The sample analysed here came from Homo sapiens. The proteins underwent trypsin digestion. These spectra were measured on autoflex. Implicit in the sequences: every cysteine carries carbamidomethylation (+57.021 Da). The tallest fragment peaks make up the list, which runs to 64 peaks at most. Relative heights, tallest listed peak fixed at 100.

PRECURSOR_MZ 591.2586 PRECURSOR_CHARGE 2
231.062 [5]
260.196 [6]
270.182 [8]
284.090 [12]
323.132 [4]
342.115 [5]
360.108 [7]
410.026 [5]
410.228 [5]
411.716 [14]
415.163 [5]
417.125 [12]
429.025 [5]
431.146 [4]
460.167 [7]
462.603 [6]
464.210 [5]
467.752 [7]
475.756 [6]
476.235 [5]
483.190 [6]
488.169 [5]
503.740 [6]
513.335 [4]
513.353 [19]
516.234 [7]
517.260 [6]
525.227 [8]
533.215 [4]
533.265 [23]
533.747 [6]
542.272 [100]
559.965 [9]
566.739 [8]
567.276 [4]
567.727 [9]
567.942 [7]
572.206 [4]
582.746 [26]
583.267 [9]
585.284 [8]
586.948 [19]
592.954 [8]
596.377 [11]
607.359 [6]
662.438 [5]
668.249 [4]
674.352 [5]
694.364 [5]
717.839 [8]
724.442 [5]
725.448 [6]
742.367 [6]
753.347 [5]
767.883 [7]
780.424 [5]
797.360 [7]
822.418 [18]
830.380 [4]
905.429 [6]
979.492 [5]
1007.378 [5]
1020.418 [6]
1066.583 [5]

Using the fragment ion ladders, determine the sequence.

Precursor m/z 591.2586, charge 2+, neutral mass 1180.503 Da.

y ladder as read from the C-terminus, with water plus a proton (19.018) as the base:
y(n) 513.353: +494.335 = a gap of unknown composition
y(n) 694.364: +181.011 = T(+79.97)
y(n) 822.418: +128.054 = maybe Q, or A + G; order not shown
Step from the final y ion to the whole peptide (MH+): 359.09 = a gap of unknown composition

For the b series, read from the N-terminus and start from a proton (1.007):
b2 231.062: +230.055 = perhaps D + D
b3 360.108: +129.046 = E
b4 417.125: +57.017 = G
b5 488.169: +71.044 = A

So far the sequence reads [gap 230.055]EGAT(+79.97)[gap 494.335], with masses in place of the unread parts.

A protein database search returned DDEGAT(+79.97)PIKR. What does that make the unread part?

230.055: DD, 230.054 by calculation
494.335: PIKR, 494.333 by calculation
The whole peptide comes to 1180.513 Da, against 1180.503 measured.

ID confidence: 99%
What each peak is:
m/z 513.353: y4
m/z 694.364: y5
m/z 822.418: y7
m/z 411.716: y7++
m/z 476.235: y8++
m/z 533.747: y9++
m/z 231.062: b2
m/z 360.108: b3
m/z 417.125: b4
m/z 488.169: b5
m/z 596.377: y5-H3PO4
m/z 724.442: y7-H3PO4
m/z 525.227: y9-NH3++
m/z 668.249: b7-H3PO4
m/z 460.167: a5
m/z 542.272: p-H3PO4++
m/z 582.746: p-NH3++